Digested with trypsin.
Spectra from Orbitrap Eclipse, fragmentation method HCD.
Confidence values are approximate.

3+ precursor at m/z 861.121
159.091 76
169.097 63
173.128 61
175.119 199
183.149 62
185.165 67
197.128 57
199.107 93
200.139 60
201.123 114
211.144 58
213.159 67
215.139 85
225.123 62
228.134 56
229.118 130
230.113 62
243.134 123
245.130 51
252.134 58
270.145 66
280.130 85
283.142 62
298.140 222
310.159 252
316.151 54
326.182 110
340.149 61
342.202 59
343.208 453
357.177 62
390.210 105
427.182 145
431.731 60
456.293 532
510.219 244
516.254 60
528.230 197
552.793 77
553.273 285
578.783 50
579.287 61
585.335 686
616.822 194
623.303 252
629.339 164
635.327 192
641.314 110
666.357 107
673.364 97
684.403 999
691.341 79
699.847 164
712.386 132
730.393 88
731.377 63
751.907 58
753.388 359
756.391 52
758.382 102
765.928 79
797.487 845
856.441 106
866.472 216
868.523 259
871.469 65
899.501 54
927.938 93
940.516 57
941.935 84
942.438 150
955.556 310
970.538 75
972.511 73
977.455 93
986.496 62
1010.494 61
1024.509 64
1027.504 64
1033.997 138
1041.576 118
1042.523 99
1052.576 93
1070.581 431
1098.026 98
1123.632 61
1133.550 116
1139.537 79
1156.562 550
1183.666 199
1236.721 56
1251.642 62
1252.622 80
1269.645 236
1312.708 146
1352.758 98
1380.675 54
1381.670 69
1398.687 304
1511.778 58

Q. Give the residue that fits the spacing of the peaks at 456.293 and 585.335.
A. The match is glutamate (E): gap 129.042, residue mass 129.043.

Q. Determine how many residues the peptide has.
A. The peptide has 23 residues.

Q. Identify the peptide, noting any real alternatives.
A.
1) (-17.03)-QSVETLKSWNIELDSALVEIPAR (almost certain, 99%)

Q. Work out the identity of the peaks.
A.
m/z 175.119: y1
m/z 343.208: y3
m/z 456.293: y4
m/z 585.335: y5
m/z 684.403: y6
m/z 797.487: y7
m/z 868.523: y8
m/z 955.556: y9
m/z 1070.581: y10
m/z 1183.666: y11
m/z 1312.708: y12
m/z 298.140: b3
m/z 427.182: b4
m/z 528.230: b5
m/z 641.314: b6
m/z 856.441: b8
m/z 1042.523: b9
m/z 1156.562: b10
m/z 578.783: b10++
m/z 1269.645: b11
m/z 635.327: b11++
m/z 1398.687: b12
m/z 699.847: b12++
m/z 1511.778: b13
m/z 756.391: b13++
m/z 326.182: y3-NH3
m/z 1052.576: y10-H2O
m/z 280.130: b3-H2O
m/z 510.219: b5-H2O
m/z 623.303: b6-H2O
m/z 1024.509: b9-H2O
m/z 1139.537: b10-NH3
m/z 1251.642: b11-H2O
m/z 1252.622: b11-NH3
m/z 1380.675: b12-H2O
m/z 1381.670: b12-NH3
m/z 691.341: b12-NH3++
m/z 270.145: a3
m/z 169.097: int PA
m/z 183.149: int IP-CO
m/z 185.165: int LV-CO
m/z 197.128: int TL-H2O
m/z 200.139: int NI-CO
m/z 201.123: int VE-CO
m/z 211.144: int IP
m/z 213.159: int LV
m/z 215.139: int TL
m/z 225.123: int IE-H2O
m/z 228.134: int NI
m/z 229.118: int VE
m/z 243.134: int IE
m/z 316.151: int SVE
m/z 342.202: int LVE
m/z 357.177: int NIE
m/z 516.254: int KSWN
m/z 159.091: W immonium
m/z 579.287: b10++ M+1

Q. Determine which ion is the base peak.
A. m/z 684.403 corresponds to y6, i.e. the last 6 residues (VEIPAR), charge 1+.

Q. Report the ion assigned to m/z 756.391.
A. The ion b13++ gives the peak at m/z 756.391; it corresponds to the first 13 residues (QSVETLKSWNIEL), charge 2+.

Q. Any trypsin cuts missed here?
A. 1 missed: after K7.